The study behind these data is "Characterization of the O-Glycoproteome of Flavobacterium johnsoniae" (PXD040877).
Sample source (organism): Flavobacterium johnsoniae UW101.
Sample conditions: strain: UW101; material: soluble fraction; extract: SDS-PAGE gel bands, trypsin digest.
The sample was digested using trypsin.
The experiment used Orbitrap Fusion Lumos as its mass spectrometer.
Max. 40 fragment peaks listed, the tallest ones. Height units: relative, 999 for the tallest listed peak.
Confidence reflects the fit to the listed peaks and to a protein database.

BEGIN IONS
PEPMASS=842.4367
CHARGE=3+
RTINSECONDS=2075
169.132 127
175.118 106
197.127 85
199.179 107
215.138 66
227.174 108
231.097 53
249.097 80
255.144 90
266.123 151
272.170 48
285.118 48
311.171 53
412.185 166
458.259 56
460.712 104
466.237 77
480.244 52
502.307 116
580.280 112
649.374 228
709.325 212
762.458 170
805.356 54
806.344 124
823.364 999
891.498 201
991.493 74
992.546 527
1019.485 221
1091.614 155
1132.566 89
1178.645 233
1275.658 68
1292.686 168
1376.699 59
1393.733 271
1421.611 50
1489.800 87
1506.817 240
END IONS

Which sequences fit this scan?
HQSLNENPVLTNSVTEIFAQKR - 99%

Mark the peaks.
| m/z | ion |
|---|---|
| 823.364 | b7 |
| 992.546 | y8 |
| 1393.733 | y12 |
| 1506.817 | y13 |
| 1178.645 | y10 |
| 649.374 | y5 |
| 1019.485 | b9 |
| 709.325 | b6 |
| 891.498 | y7 |
| 762.458 | y6 |
| 1292.686 | y11 |
| 412.185 | b7^2 |
| 1091.614 | y9 |
| 266.123 | b2 |
| 169.132 | int. PV-CO |
| 806.344 | b7-NH3 |
| 502.307 | y4 |
| 580.280 | b5 |
| 175.118 | y1 |
| 460.712 | b8^2 |
| 1132.566 | b10 |
| 1489.800 | y13-NH3 |
| 197.127 | int. PV |
| 249.097 | b2-NH3 |
| 466.237 | b4 |
| 991.493 | a9 |
| 1275.658 | y11-NH3 |
| 215.138 | int. LT |
| 1376.699 | y12-NH3 |
| 805.356 | b7-H2O |
| 231.097 | int. TE |
| 311.171 | int. NPV |

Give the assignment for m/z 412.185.
m/z 412.185: b7^2, the first 7 residues (HQSLNEN), charge 2+.